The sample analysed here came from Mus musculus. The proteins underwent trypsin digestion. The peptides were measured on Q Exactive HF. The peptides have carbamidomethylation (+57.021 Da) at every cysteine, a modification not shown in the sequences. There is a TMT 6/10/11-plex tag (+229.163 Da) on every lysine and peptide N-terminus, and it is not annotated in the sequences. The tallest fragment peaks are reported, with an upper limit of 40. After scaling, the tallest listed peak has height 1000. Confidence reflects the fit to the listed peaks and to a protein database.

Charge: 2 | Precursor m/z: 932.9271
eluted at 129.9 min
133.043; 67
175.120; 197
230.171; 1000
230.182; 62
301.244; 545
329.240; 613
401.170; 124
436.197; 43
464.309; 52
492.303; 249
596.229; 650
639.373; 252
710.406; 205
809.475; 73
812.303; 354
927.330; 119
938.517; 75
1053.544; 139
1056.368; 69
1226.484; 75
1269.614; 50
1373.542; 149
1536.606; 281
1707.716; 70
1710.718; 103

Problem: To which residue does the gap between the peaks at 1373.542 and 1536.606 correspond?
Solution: The residue mass of tyrosine (Y) is 163.063, which matches the gap of 163.064.

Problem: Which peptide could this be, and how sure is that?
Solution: VYFAVEDTDCCTR [confident]

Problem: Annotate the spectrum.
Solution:
  133.04 C(cam) immonium
  175.12 y1
  230.17 whole tag
  301.24 a1
  329.24 b1
  436.20 y3
  464.31 a2
  492.30 b2
  596.23 y4
  639.37 b3
  710.41 b4
  809.48 b5
  812.30 y6
  927.33 y7
  938.52 b6
  1053.54 b7
  1056.37 y8
  1226.48 y10
  1269.61 b9
  1373.54 y11
  1536.61 y12

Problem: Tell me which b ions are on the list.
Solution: b1, b2, b3, b4, b5, b6, b7 and b9.

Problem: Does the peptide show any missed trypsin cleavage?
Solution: There are none.